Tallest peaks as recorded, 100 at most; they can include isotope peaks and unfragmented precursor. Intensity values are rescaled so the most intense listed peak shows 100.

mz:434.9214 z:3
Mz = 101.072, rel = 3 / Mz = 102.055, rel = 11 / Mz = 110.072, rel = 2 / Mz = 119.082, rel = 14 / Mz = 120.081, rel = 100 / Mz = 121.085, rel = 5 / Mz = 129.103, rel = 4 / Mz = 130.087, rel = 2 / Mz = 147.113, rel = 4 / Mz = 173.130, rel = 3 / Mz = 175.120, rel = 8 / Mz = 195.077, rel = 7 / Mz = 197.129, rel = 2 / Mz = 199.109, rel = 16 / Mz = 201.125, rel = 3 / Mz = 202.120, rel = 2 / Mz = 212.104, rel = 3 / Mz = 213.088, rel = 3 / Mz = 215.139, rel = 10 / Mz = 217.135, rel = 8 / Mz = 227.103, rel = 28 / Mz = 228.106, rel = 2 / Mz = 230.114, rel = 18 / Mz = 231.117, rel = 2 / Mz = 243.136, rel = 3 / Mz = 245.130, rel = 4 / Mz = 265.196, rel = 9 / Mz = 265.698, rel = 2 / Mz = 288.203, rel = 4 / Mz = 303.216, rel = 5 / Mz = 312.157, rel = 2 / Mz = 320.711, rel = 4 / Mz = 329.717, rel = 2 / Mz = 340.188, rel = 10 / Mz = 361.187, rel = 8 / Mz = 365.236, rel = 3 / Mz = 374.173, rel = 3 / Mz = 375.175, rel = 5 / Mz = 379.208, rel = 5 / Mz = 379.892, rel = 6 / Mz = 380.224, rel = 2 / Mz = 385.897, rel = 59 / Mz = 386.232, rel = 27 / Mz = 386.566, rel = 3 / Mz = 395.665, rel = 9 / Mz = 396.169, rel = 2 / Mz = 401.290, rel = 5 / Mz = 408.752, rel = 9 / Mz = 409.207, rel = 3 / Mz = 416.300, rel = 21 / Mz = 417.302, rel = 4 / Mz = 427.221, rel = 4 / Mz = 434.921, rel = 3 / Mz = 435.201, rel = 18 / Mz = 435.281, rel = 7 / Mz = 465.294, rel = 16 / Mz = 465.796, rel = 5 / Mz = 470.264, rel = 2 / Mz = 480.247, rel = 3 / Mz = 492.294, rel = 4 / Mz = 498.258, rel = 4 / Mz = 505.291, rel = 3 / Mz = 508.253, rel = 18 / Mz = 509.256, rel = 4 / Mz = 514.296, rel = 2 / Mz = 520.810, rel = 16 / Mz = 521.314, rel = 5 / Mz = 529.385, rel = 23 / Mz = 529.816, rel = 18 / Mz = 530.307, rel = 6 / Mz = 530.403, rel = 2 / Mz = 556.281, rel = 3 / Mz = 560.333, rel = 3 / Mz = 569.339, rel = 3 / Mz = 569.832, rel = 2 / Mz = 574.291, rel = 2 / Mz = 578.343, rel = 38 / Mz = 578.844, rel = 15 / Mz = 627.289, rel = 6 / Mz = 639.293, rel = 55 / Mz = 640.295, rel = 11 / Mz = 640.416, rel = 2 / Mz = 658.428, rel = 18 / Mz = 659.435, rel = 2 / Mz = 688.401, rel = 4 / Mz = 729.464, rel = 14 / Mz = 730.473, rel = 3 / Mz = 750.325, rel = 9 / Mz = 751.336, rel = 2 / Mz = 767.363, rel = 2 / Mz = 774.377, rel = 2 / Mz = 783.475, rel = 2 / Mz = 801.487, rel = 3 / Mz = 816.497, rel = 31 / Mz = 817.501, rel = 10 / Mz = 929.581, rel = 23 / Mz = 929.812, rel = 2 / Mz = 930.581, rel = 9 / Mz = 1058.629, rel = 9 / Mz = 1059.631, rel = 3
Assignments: 147.113 is y1+; 303.216 is y2+; 416.300 is y3+; 529.385 is y4+; 265.196 is y4++; 658.428 is y5+; 329.717 is y5++; 729.464 is y6+; 365.236 is y6++; 816.497 is y7+; 408.752 is y7++; 929.581 is y8+; 465.294 is y8++; 1058.629 is y9+; 529.816 is y9++; 578.343 is y10++; 385.897 is y10+++; 245.130 is b2+; 374.173 is b3+; 574.291 is b5+; 774.377 is b7+; 129.103 is y1-H2O+; 130.087 is y1-NH3+; 640.416 is y5-H2O+; 320.711 is y5-H2O++; 520.810 is y9-H2O++; 569.339 is y10-H2O++; 569.832 is y10-NH3++; 556.281 is b5-H2O+; 217.135 is a2+; 434.921 is precursor+++; 173.130 is internal LS-CO; 199.109 is internal PE-CO; 201.125 is internal LS; 215.139 is internal EL-CO; 227.103 is internal PE; 243.136 is internal EL; 340.188 is internal PEL; 427.221 is internal PELS; 498.258 is internal PELSA; 102.055 is imm(E); 120.081 is imm(F); 121.085 is imm(F) 13C; 228.106 is internal PE 13C; 265.698 is y4++ 13C; 386.232 is y10+++ 13C; 386.566 is y10+++ 13C2; 417.302 is y3+ 13C; 465.796 is y8++ 13C; 521.314 is y9-H2O++ 13C; 578.844 is y10++ 13C; 659.435 is y5+ 13C; 730.473 is y6+ 13C; 817.501 is y7+ 13C; 930.581 is y8+ 13C; 1059.631 is y9+ 13C
Shortlist: {"FPELSAELLRK": "firm"}
Mods: none | Calculated mass: 1301.7343 Da | Mass error: +6.2 ppm | Share of listed intensity explained: 69% | Backbone bonds with an ion: 10 of 10 | From protein: Iron-sulfur cluster-binding protein (DVU_3033, Q726S3) | Species: Nitratidesulfovibrio vulgaris | Residues whose order the peaks leave open: none

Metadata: Species listed for the study: Nitratidesulfovibrio vulgaris str. Hildenborough and Methanococcus maripaludis S2. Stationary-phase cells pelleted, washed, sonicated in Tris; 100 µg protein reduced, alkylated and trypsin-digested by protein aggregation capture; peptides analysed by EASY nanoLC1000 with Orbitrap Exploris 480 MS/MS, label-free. Sample conditions: material: whole cells; medium: CCMA medium, anaerobic, 37 °C; time: stationary phase. Protease for the digest: trypsin. Setup: Orbitrap Exploris 480, HCD.